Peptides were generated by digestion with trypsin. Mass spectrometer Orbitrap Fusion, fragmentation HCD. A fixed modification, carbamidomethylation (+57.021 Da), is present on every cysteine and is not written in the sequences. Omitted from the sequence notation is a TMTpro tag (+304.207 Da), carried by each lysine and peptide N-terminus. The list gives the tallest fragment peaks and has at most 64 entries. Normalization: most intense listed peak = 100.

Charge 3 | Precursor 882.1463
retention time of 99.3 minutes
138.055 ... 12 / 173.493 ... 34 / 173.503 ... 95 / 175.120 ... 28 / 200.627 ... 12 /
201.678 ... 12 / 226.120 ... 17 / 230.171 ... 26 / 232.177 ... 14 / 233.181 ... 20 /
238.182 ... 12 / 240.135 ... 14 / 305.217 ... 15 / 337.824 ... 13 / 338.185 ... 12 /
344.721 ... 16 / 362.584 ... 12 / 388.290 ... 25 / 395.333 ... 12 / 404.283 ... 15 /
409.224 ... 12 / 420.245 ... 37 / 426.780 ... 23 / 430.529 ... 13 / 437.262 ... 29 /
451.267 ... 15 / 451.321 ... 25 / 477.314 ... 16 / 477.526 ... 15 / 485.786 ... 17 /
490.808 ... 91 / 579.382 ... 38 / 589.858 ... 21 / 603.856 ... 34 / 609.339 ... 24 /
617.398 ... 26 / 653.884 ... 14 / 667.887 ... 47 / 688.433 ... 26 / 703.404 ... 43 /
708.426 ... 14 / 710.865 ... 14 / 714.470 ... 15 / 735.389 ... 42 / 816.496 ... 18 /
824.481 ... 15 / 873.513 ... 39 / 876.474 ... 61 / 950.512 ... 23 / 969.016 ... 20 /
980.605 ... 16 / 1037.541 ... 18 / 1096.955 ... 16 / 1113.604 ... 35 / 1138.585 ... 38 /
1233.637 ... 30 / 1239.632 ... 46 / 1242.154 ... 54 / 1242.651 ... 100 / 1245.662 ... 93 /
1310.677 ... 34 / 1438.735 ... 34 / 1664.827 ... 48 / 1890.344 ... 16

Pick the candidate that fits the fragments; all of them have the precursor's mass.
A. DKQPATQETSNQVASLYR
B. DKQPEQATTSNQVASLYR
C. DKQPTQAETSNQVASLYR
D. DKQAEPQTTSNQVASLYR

Answer: B
Matched b and y ions: 13 for A, 19 for B, 15 for C and 15 for D.

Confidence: 99%
Interpreted peaks: y1 = 175.120 | y2 = 338.185 | y3 = 451.267 | y5 = 609.339 | y8 = 950.512 | y9 = 1037.541 | y10 = 1138.585 | y11 = 1239.632 | y12 = 1310.677 | y13 = 1438.735 | y15 = 1664.827 | b1 = 420.245 | b2 2+ = 426.780 | b3 = 980.605 | b3 2+ = 490.808 | b5 2+ = 603.856 | b6 2+ = 667.887 | b7 2+ = 703.404 | b12 2+ = 969.016 | y13-H2O 2+ = 710.865 | precursor-NH3 3+ = 876.474 | cleaved tag = 305.217